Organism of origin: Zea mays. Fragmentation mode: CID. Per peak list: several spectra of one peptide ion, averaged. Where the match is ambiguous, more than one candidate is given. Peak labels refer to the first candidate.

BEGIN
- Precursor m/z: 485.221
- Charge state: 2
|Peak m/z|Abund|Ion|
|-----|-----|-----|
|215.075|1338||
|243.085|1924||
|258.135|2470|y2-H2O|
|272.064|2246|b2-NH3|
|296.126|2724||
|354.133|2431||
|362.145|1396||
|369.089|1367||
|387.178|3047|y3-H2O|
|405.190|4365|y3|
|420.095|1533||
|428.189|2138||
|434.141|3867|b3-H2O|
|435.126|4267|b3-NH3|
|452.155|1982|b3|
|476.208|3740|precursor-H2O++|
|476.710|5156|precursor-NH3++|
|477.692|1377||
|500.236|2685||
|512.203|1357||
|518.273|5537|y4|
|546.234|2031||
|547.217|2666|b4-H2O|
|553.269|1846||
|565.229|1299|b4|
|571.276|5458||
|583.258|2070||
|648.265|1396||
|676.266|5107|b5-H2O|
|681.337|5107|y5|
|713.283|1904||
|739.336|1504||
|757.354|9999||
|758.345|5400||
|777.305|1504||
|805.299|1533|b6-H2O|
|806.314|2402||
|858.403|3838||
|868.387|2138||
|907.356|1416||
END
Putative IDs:
* QC[Carbamidomethyl]YIEEK: 0.99
Molecular formula: C41H64N10O15S
Theoretical neutral mass: 968.4273 Da
Share of listed intensity explained: 45%
Stretches of unproven order: Q1-C2, E5-K7